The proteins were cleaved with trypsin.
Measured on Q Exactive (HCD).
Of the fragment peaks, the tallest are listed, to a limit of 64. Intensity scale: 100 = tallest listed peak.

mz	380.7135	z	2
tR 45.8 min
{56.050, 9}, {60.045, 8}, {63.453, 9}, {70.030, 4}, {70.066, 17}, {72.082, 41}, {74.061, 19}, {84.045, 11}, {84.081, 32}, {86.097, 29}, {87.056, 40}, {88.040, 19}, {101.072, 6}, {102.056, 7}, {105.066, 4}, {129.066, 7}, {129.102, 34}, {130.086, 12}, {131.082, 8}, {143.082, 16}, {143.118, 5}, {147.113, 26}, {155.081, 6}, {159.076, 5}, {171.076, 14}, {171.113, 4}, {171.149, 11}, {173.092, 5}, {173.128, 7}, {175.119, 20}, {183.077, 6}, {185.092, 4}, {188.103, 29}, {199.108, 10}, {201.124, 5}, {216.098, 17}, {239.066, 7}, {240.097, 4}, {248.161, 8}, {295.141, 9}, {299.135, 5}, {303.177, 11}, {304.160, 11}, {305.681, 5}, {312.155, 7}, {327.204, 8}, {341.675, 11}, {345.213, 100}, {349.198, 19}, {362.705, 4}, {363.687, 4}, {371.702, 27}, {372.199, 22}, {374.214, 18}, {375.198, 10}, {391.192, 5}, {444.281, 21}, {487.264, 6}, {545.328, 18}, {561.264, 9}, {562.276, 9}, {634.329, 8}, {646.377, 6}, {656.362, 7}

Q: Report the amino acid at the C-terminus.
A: K, that is, lysine.

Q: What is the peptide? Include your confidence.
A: NTTVPTK (confidence 0.99)

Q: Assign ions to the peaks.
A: immonium P = 70.066, immonium V = 72.082, immonium T = 74.061, immonium K-NH3 = 84.081, a1 = 87.056, y1-H2O = 129.102, y1-NH3 = 130.086, y1 = 147.113, int(PT-CO) = 171.113, int(TV-CO) = 173.128, a2 = 188.103, int(PT) = 199.108, int(TV) = 201.124, b2 = 216.098, y2 = 248.161, b3-H2O = 299.135, y3-H2O = 327.204, y3 = 345.213, precursor-NH3++ = 372.199, y4 = 444.281, y5 = 545.328, y6 = 646.377

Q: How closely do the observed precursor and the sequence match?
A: With a calculated m/z of 380.7136, the error comes to -0.3 ppm.

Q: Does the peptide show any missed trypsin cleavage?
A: Count: 0.

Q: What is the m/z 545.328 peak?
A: Ion y5 is the peak at m/z 545.328: the last 5 residues (TVPTK), charge 1+.